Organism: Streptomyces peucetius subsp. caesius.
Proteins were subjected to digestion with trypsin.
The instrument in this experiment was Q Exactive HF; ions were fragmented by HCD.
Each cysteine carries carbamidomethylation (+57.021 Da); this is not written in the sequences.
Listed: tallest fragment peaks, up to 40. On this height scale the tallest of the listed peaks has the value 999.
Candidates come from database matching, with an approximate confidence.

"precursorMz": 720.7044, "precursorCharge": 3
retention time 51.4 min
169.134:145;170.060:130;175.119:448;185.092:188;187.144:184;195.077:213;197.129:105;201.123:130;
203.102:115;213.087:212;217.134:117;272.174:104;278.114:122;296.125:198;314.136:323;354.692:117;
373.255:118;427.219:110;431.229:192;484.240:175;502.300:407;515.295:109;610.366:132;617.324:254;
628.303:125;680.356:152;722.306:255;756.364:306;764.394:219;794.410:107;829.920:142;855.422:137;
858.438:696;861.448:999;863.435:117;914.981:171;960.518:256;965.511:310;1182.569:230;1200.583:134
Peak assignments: 175.119: y(1) +R | 373.255: y(3) +VV | 502.300: y(4) +E | 617.324: y(5) +D | 764.394: y(6) +F | 861.448: y(7) +P | 431.229: y(7)++ | 960.518: y(8) +V | 680.356: y(11)++ +RQD | 794.410: y(13)++ +LD | 858.438: y(15)++ +GA | 914.981: y(16)++ +L | 965.511: y(17)++ +T | 1200.583: b(11) | 829.920: b(15)++ | 213.087: b(2)-H2O | 314.136: b(3)-H2O | 427.219: b(4)-H2O | 484.240: b(5)-H2O | 1182.569: b(11)-H2O | 203.102: a(2) | 169.134: internal VP-CO | 197.129: internal VP
Likeliest peptide: ETTLGALDRQDVPFDEVVR [99%]
Molecular formula: C93H150N26O33; Monoisotopic mass: 2159.0859 Da; Error: +2.5 ppm; Bond coverage: 12 of 18; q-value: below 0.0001; Observed mass: 2159.091 Da; Residues the ladder does not order: E1-T2, G5-A6, L7-D8, R9-D11